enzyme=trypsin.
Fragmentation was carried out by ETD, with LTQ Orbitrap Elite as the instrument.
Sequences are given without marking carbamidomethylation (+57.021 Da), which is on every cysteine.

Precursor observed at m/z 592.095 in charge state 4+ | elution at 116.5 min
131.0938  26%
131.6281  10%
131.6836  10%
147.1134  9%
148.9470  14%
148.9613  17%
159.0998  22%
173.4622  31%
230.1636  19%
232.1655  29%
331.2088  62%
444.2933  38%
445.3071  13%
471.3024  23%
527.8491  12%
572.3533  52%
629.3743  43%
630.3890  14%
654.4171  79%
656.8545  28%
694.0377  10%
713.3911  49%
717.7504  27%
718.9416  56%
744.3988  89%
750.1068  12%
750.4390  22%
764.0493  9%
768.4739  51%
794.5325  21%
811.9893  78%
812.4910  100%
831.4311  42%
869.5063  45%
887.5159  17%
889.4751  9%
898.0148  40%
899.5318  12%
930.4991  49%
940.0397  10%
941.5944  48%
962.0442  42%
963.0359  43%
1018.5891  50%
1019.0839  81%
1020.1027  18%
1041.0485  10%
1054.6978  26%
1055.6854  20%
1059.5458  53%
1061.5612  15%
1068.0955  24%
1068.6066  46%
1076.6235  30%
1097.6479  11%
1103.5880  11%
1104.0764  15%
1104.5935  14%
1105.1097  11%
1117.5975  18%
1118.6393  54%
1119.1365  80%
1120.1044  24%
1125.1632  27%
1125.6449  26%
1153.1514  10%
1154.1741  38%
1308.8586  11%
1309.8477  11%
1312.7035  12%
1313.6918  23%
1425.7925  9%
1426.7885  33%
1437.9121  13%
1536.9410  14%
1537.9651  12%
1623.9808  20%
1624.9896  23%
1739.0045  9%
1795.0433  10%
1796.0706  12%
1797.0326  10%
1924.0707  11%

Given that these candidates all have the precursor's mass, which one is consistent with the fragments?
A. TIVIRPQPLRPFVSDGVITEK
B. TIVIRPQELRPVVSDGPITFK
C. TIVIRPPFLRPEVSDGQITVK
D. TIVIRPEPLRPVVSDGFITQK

C
Matched c and z ions by option: 7 for A, 7 for B, 32 for C and 7 for D.

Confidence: almost certain, 99%
Ion assignments: 131.0938 z1; 147.1134 y1; 230.1636 z2; 232.1655 c2; 331.2088 z3; 444.2933 z4; 471.3024 c8^2; 527.8491 c9^2; 572.3533 z5; 629.3743 z6; 654.4171 c11^2; 656.8545 z12^2; 713.3911 z13^2; 718.9416 c12^2; 744.3988 z7; 750.1068 z20^3; 750.4390 z20^3 M+1; 768.4739 c13^2; 794.5325 c7; 811.9893 c14^2; 812.4910 c14^2 M+1; 831.4311 z8; 869.5063 c15^2; 898.0148 c16^2; 930.4991 z9; 941.5944 c8; 962.0442 c17^2; 1018.5891 c18^2; 1019.0839 c18^2 M+1; 1054.6978 c9; 1059.5458 z10; 1068.0955 z19^2; 1068.6066 z19^2 M+1; 1118.6393 c20^2; 1119.1365 c20^2 M+1; 1312.7035 z12; 1425.7925 z13; 1426.7885 z13+1; 1795.0433 c16; 1924.0707 z17+1